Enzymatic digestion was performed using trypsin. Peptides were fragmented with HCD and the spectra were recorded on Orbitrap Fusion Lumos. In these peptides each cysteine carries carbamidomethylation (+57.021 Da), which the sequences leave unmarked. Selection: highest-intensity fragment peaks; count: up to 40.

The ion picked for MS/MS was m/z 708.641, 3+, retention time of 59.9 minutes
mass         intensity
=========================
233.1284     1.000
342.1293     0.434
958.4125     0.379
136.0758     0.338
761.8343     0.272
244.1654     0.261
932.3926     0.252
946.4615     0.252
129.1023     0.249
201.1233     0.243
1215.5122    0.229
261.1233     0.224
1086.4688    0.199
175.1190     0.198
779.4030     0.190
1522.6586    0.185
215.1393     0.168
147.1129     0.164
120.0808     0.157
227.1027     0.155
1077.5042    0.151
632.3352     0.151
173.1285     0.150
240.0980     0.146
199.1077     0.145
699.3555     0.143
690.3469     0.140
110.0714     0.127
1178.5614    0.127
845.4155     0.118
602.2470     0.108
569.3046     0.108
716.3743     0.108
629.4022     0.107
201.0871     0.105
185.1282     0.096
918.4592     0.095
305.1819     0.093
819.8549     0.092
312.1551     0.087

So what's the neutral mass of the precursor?
2122.901 Da, from (m/z − 1.00728) × 3.

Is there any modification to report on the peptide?
No modification to report.

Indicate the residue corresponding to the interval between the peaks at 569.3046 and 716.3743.
The spacing of 147.0697 matches phenylalanine (F), whose residue mass is 147.0684.

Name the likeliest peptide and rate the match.
PYPEDPSCTMTEFHSTPK
Assignment confidence: 99%

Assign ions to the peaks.
147.1129 = y1, 244.1654 = y2, 569.3046 = y5, 716.3743 = y6, 845.4155 = y7, 946.4615 = y8, 1077.5042 = y9, 1178.5614 = y10, 1522.6586 = y13, 761.8343 = y13^2, 932.3926 = y16^2, 261.1233 = b2, 602.2470 = b5, 129.1023 = y1-H2O, 699.3555 = y6-NH3, 233.1284 = a2, 199.1077 = internal TP, 227.1027 = internal PE, 342.1293 = internal PED, 110.0714 = immonium H, 120.0808 = immonium F, 136.0758 = immonium Y